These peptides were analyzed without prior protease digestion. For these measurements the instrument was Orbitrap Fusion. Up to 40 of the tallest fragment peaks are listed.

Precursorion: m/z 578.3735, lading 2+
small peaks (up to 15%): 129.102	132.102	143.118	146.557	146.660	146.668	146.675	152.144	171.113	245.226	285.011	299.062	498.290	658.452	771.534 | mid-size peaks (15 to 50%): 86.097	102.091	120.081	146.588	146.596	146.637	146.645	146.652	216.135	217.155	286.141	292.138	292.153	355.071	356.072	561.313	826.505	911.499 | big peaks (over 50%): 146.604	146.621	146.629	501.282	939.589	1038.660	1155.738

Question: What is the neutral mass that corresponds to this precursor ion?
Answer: The value is 1154.732 Da, the product of (m/z − 1.00728) and 2.

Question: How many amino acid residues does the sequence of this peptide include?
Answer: It has 11 residues.

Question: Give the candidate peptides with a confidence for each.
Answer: VADVLSKLLVV
Reliability: 0.99

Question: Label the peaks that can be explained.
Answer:
1155.738	precursor
1038.660	b10
939.589	b9
286.141	b3
86.097	immonium L/I
826.505	b8
217.155	y2
498.290	b5
658.452	y6
143.118	a2
171.113	b2
771.534	y7